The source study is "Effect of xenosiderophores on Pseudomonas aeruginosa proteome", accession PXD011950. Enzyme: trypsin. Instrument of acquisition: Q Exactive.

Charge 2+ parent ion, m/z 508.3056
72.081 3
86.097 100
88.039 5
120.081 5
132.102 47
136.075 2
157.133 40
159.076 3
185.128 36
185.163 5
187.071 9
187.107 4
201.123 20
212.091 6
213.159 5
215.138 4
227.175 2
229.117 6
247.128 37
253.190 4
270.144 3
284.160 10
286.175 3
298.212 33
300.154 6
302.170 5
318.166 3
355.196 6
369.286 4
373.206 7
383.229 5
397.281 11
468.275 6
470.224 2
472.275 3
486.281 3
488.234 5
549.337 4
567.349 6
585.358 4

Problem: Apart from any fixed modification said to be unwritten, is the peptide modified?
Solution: No reportable modification.

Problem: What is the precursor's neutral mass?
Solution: It is 1014.597 Da, since (m/z − 1.00728) × 2 gives that value.

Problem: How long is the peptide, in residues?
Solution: Number of residues: 10.

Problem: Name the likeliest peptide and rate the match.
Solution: {"AILVSTLADI": 0.99}

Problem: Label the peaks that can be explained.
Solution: 132.102 [y1], 247.128 [y2], 318.166 [y3], 185.128 [b2], 298.212 [b3], 397.281 [b4], 585.358 [b6], 229.117 [y2-H2O], 300.154 [y3-H2O], 567.349 [b6-H2O], 157.133 [a2], 369.286 [a4], 159.076 [internal-AD-CO], 185.163 [internal-LV-CO], 187.071 [internal-AD], 187.107 [internal-VS], 213.159 [internal-LV], 215.138 [internal-TL], 227.175 [internal-IL], 284.160 [internal-STL-H2O], 286.175 [internal-TLA], 302.170 [internal-STL], 373.206 [internal-STLA], 72.081 [immonium V], 86.097 [immonium L/I], 88.039 [immonium D]

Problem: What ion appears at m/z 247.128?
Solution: That peak, m/z 247.128, is y2: the last 2 residues (DI), charge 1+.

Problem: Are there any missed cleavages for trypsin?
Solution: There are none.

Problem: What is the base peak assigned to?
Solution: The signal at m/z 86.097 corresponds to immonium L/I, namely the immonium ion of leucine or isoleucine.

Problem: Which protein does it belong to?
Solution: Ornithine carbamoyltransferase, catabolic (arcB, P08308), residues 327 to 336.